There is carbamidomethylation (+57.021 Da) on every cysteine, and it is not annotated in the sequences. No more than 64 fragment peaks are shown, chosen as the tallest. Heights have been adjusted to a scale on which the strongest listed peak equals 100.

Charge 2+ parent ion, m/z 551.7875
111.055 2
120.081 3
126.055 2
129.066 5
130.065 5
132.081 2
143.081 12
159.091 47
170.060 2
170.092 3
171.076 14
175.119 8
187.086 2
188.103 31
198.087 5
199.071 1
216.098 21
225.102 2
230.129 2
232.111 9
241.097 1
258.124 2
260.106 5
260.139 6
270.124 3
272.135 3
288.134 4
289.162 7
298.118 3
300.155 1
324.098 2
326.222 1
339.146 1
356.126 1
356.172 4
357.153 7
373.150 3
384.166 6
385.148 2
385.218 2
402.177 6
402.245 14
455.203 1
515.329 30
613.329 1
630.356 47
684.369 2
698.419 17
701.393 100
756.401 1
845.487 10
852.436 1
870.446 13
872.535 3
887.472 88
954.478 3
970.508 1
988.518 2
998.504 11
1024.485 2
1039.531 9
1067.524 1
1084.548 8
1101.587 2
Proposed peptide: NTWADIINR
Posterior probability: 99%
Modifications: none
Formula: C48H75N15O15
Monoisotopic mass: 1101.5567 Da
Error: +3.4 ppm
Bonds covered: 8 of 8
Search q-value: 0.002
Measured neutral mass: 1101.560 Da
Peptide ends: one end was not made by the enzyme
Fragment annotation:
701.393: y6
887.472: y7
159.091: imm. W
630.356: y5
188.103: a2
515.329: y4
216.098: b2
402.245: y3
870.446: y7-NH3
175.119: y1
289.162: y2
384.166: b3-H2O
402.177: b3
260.139: internal-TW-CO
198.087: b2-H2O
288.134: internal-TW
272.135: y2-NH3
373.150: internal-WAD
270.124: internal-TW-H2O
230.129: internal-WA-CO
385.148: b3-NH3
258.124: internal-WA
988.518: y8
684.369: y6-NH3
385.218: y3-NH3
300.155: internal-ADI
613.329: y5-NH3
455.203: b4-H2O
970.508: y8-H2O
199.071: b2-NH3

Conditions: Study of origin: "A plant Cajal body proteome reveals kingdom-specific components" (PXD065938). Sampled organism(s): Nicotiana benthamiana. Digestion of the proteins employed trypsin. Charge deconvolution was applied to those fragments whose charge was readable.